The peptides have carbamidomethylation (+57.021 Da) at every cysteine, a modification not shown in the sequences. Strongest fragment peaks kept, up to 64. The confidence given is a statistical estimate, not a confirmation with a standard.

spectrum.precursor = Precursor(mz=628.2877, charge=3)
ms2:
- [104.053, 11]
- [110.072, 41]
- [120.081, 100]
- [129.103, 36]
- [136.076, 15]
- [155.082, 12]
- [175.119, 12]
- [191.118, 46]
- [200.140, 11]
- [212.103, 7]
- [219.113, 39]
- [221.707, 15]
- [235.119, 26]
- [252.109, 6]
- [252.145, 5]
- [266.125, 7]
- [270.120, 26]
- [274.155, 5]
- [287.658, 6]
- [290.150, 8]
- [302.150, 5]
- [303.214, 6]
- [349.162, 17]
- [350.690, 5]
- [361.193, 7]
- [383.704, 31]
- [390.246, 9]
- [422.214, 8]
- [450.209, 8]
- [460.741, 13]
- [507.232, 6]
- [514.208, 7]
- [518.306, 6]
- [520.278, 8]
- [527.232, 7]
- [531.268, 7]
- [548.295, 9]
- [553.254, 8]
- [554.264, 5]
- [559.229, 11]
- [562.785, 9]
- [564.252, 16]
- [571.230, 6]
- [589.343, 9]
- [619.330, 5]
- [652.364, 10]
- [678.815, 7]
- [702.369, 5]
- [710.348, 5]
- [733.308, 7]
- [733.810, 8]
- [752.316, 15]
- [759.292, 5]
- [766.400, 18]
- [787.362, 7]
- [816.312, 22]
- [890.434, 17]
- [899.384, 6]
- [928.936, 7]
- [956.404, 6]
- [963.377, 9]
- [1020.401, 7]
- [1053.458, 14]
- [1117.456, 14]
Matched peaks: 270.120 -> y2, 514.208 -> y4, 571.230 -> y5, 759.292 -> y7, 816.312 -> y8, 963.377 -> y9, 1020.401 -> y10, 1117.456 -> y11, 559.229 -> y11^2+, 733.308 -> y14^2+, 219.113 -> b2, 290.150 -> b3, 766.400 -> b7, 383.704 -> b7^2+, 460.741 -> b9^2+, 562.785 -> b11^2+, 252.109 -> y2-H2O, 450.209 -> y4-CH4SO, 507.232 -> y5-CH4SO, 564.252 -> y6-CH4SO, 752.316 -> y8-CH4SO, 899.384 -> y9-CH4SO, 956.404 -> y10-CH4SO, 1053.458 -> y11-CH4SO, 527.232 -> y11-CH4SO^2+, 191.118 -> a2, 155.082 -> internal-PG, 200.140 -> internal-AK, 212.103 -> internal-NP, 235.119 -> internal-PH, 302.150 -> internal-PGF, 349.162 -> internal-PHN, 104.053 -> immonium M, 110.072 -> immonium H, 120.081 -> immonium F, 733.810 -> y14^2+ isotope
Putative peptide: FAAKPHNPGFGMGGPM[Oxidation]HN - very high, 99%
Chemical formula: C83H119N25O22S2 | Error: +0.5 ppm | Intensity explained: 71% | Backbone bonds with an ion: 11 of 17 | From protein: Interleukin enhancer-binding factor 3 (ILF3, Q12906) | Species: Homo sapiens | Residues whose order the peaks leave open: F1-A2, P5-N7, M12-G13, P15-M16, H17-N18

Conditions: The biological material was derived from Homo sapiens. Conditions of this sample: material: bladder tissue; method: LC-MS/MS, Q Exactive HF. The fragmentation method was HCD.